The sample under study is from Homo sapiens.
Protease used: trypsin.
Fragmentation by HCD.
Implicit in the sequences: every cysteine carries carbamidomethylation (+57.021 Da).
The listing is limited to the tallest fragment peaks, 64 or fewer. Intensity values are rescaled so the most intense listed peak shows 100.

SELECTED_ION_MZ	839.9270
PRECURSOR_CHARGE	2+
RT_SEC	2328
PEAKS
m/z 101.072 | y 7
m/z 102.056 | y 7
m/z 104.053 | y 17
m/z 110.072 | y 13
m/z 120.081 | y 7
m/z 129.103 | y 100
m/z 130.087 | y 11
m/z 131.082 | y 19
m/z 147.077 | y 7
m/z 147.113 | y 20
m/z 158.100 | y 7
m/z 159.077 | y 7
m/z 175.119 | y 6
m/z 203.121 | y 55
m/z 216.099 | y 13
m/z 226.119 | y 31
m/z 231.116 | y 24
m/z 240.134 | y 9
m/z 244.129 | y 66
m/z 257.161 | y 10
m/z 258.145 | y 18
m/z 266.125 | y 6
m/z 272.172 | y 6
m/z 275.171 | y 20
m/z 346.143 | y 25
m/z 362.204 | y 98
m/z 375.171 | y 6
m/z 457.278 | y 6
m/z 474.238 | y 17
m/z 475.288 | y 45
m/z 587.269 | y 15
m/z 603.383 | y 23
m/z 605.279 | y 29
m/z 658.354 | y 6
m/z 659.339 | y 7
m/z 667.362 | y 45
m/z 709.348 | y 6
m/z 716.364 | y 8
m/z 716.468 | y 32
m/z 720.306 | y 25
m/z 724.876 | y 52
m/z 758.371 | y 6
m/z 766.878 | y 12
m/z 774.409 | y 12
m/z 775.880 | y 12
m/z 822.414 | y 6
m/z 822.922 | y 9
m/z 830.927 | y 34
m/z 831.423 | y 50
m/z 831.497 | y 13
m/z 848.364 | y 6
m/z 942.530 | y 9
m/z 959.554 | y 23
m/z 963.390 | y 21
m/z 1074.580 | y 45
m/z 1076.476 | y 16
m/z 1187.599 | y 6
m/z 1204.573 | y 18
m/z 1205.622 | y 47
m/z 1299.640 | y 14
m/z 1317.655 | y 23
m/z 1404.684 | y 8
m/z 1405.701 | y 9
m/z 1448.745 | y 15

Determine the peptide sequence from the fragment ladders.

In neutral form, the 2+ precursor at m/z 839.9270 has a mass of 1677.839 Da.

y series read C-terminus first; origin at water plus a proton (19.018):
y1 147.113: +128.095 = K
y2 275.171: +128.058 = Q
y3 362.204: +87.033 = S
y4 475.288: +113.084 = L/I
y5 603.383: +128.095 = K
y6 716.468: +113.085 = L/I
y7 831.497: +115.029 = D
y8 959.554: +128.057 = Q
y9 1074.580: +115.026 = D
y10 1205.622: +131.042 = M
y12 1448.745: +243.123 = a gap that could be D + K, or R + S
Last y -> MH+ (whole peptide): 230.10 = a gap that could be E + T, or M + V

From a start of one proton (1.007), the b ions read from the N-terminal end:
b2 231.116: +230.109 = a gap that could be E + T, or M + V
b3 346.143: +115.027 = D
b4 474.238: +128.095 = K
b5 605.279: +131.041 = M
b6 720.306: +115.027 = D
b7 848.364: +128.058 = Q
b8 963.390: +115.026 = D
b9 1076.476: +113.086 = L/I
b10 1204.573: +128.097 = K
b11 1317.655: +113.082 = L/I
b12 1404.684: +87.029 = S
From: last b ion; to: whole peptide (MH+ - H2O); difference: 256.15 = a gap that could be K + Q

Reading, N- to C-terminus: {230.109}DKMDQDLKLSQK (unresolved stretches are given as masses). Mass does not tell L from I, so L stands for either.

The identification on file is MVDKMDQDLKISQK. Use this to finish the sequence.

- MV: calculated 230.109, observed 230.109
Its calculated mass is 1677.843 Da, and the precursor gives 1677.839.

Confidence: 99%
Peak assignments:
mz,ion
101.07,Q immonium
104.05,M immonium
129.10,y(1)-H2O
130.09,y(1)-NH3
147.11,y(1)
203.12,a(2)
216.10,internal-SQ
231.12,b(2)
244.13,internal-DK
257.16,y(2)-H2O
258.15,y(2)-NH3
275.17,y(2)
346.14,b(3)
362.20,y(3)
375.17,internal-DKM
457.28,y(4)-H2O
474.24,b(4)
475.29,y(4)
587.27,b(5)-H2O
603.38,y(5)
605.28,b(5)
658.35,y(11)-H2O++
667.36,y(11)++
716.36,y(12)-NH3++
716.47,y(6)
720.31,b(6)
724.88,y(12)++
758.37,b(13)-NH3++
766.88,b(13)++
774.41,y(13)++
830.93,p-H2O++
831.42,p-NH3++
831.50,y(7)
848.36,b(7)
942.53,y(8)-NH3
959.55,y(8)
963.39,b(8)
1074.58,y(9)
1076.48,b(9)
1187.60,y(10)-H2O
1204.57,b(10)
1205.62,y(10)
1299.64,b(11)-H2O
1317.66,b(11)
1404.68,b(12)
1448.75,y(12)